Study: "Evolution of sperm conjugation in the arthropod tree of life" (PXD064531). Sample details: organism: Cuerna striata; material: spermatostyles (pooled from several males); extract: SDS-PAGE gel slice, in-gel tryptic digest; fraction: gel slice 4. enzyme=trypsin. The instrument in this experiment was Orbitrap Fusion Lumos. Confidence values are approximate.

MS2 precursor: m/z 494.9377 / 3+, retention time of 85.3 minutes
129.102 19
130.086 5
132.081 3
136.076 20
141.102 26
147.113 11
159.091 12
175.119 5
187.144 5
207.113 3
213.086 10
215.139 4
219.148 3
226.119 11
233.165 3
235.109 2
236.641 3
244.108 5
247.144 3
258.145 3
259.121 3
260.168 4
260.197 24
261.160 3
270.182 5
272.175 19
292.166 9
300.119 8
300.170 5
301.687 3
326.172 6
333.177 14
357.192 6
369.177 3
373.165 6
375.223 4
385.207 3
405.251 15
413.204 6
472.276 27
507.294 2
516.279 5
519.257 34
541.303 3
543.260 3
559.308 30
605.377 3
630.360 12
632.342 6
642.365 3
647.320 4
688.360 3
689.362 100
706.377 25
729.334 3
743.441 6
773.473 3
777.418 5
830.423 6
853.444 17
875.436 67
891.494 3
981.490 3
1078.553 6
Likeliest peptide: YKIPQFFSPDLK (very strong)
Matched intensity: 40%; Bond coverage: 9 of 11; Precursor neutral mass: 1481.791 Da; Stretches of unproven order: Y1-K2, P4-Q5
Fragment annotation:
- 129.102: y1-H2O+
- 130.086: y1-NH3+
- 136.076: Y immonium
- 147.113: y1+
- 207.113: internal FS-CO
- 213.086: internal PD
- 226.119: internal PQ
- 235.109: internal FS
- 236.641: y4++
- 260.197: y2+
- 292.166: b2+
- 300.119: internal SPD
- 326.172: internal PDL
- 375.223: y3+
- 405.251: b3+
- 413.204: internal SPDL
- 472.276: y4+
- 559.308: y5+
- 630.360: b5+
- 688.360: y6-H2O+
- 706.377: y6+
- 853.444: y7+
- 1078.553: y9+